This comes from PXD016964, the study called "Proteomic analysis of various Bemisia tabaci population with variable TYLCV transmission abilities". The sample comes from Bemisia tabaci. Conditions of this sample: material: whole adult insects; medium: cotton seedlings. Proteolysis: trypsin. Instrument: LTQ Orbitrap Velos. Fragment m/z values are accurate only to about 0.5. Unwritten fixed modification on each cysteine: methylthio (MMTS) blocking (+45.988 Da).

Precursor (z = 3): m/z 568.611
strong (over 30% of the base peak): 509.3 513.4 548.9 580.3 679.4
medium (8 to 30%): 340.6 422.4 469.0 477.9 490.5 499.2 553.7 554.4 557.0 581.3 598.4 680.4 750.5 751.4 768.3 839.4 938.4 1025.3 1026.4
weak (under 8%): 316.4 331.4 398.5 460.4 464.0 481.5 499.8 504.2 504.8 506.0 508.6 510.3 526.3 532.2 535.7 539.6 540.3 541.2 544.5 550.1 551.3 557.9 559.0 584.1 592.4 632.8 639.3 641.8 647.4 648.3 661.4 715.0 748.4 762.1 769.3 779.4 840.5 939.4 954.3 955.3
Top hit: WDHSIEWAVASFAGK
Estimated probability: 99%
Modified residues: none
Formula: C80H110N20O22
Theoretical neutral mass: 1702.8104 Da
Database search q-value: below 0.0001
Observed mass: 1702.811 Da
Explained peaks: 422.4 is y4 | 509.3 is y5 +S | 580.3 is y6 +A | 679.4 is y7 +V | 340.6 is y7++ | 750.5 is y8 +A | 526.3 is b4 | 639.3 is b5 +I | 768.3 is b6 +E | 954.3 is b7 +W | 477.9 is b7++ | 1025.3 is b8 +A | 513.4 is b8++ | 598.4 is b10++ +VA | 641.8 is b11++ +S | 779.4 is b14++ +FAG | 553.7 is b9-H2O++ | 469.0 is y9++ or b7-H2O++ | 510.3 is y5 isotope | 581.3 is y6 isotope | 680.4 is y7 isotope | 751.4 is y8 isotope | 769.3 is b6 isotope | 955.3 is b7 isotope | 1026.4 is b8 isotope